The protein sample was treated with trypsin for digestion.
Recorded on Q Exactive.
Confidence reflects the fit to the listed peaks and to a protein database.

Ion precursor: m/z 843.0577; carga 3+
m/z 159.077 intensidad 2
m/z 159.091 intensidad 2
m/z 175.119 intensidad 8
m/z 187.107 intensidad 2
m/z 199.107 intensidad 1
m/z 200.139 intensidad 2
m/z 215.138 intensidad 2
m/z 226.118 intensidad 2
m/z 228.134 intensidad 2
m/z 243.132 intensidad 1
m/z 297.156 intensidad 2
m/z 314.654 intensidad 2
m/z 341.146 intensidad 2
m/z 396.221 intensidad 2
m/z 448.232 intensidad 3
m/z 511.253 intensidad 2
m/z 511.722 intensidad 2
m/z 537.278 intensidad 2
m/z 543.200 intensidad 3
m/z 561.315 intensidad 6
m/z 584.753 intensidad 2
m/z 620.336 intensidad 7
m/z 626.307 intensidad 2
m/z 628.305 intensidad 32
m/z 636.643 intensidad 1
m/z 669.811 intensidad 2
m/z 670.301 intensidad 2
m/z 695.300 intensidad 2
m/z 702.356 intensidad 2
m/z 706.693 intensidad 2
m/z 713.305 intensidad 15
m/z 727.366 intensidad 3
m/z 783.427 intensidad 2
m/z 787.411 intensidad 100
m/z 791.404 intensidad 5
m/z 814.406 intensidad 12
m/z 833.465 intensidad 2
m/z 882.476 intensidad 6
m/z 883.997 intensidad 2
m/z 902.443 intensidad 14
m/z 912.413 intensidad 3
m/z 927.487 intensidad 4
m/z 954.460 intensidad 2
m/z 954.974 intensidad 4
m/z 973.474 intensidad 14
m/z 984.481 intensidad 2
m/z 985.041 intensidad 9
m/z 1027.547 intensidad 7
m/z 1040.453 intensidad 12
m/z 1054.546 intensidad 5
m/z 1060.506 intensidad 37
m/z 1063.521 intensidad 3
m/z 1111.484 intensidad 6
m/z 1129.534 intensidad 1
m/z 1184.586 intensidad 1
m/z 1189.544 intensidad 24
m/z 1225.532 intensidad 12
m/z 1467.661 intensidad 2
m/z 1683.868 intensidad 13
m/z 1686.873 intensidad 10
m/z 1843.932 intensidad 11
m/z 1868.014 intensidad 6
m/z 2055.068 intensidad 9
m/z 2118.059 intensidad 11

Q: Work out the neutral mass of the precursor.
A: Applying (m/z − 1.00728) × 3 yields 2526.151 Da.

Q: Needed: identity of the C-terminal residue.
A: Residue: arginine (R).

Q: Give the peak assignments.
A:
- 159.077: int SA
- 175.119: y(1)
- 199.107: int PT
- 200.139: int NL-CO
- 215.138: int LE-CO
- 226.118: int PQ
- 228.134: int NL
- 243.132: int LE
- 341.146: int PQD
- 396.221: b(4)
- 448.232: y(3)
- 511.253: b(5)
- 543.200: int PQDSD
- 561.315: y(4)
- 695.300: b(7)-H2O
- 713.305: b(7)
- 787.411: y(6)
- 902.443: y(7)
- 973.474: y(8)
- 1040.453: b(10)
- 1060.506: y(9)
- 1111.484: b(11)
- 1189.544: y(10)
- 1225.532: b(12)
- 1467.661: b(14)

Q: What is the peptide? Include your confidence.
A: LGPQDSDPTEANLESADPELC[Carbamidomethyl]IR [high]

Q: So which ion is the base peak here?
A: At m/z 787.411: y(6), corresponding to the last 6 residues (PELCIR), charge 1+.

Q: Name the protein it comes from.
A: Inverted formin-2 (INF2, Q27J81), residues 18 to 40.